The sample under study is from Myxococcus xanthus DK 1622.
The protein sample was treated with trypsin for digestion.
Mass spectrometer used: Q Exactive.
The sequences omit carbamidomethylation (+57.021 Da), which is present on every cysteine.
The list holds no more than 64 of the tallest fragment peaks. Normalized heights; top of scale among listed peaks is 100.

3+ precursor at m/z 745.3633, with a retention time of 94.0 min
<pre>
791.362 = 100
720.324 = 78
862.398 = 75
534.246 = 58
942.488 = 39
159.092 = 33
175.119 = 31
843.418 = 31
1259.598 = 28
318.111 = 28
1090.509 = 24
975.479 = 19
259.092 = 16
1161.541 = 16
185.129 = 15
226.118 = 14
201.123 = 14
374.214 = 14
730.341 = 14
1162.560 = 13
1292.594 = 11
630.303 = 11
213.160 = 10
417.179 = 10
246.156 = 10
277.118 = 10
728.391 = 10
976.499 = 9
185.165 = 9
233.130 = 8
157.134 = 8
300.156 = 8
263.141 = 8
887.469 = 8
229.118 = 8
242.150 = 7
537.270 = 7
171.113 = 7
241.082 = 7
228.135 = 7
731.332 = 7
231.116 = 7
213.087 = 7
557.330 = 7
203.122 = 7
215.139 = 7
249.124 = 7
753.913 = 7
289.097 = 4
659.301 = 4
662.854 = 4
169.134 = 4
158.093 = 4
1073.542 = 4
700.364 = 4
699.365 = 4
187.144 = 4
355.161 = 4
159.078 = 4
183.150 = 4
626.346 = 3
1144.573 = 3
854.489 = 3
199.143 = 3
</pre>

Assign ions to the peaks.
y1 at 175.119, y2 at 246.156, y3 at 374.214, y4 at 534.246, y5 at 720.324, y6 at 791.362, y7 at 862.398, y8 at 975.479, y9 at 1090.509, y10 at 1161.541, y11 at 1292.594, b7 at 659.301, b8 at 730.341, b9 at 843.418, b10 at 942.488, b11 at 1073.542, b11++ at 537.270, b12 at 1144.573, b13 at 1259.598, b13++ at 630.303, y1-NH3 at 158.093, b2-H2O at 226.118, b5-H2O++ at 249.124, internal-AL-CO at 157.134, internal-SA at 159.078, internal-AL at 185.129, internal-LV-CO at 185.165, internal-DL-CO at 201.123, internal-VM-CO at 203.122, internal-LV at 213.160, internal-DL at 229.118, internal-VM at 231.116, internal-CQ at 289.097, internal-ADL at 300.156, internal-MAD at 318.111, internal-VMAD at 417.179, imm(W) at 159.092

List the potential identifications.
DKDGVGSALVMADLAAWCQAR (0.99)

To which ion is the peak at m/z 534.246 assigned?
The peak at m/z 534.246 is the ion y4, which here means the last 4 residues (CQAR), charge 1+.

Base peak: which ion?
The peak at m/z 791.362 is y6: the last 6 residues (AWCQAR), charge 1+.

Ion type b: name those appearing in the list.
b7, b8, b9, b10, b11, b12 and b13.

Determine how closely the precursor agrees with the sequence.
Against the calculated m/z of 745.3613, the error is +2.7 ppm.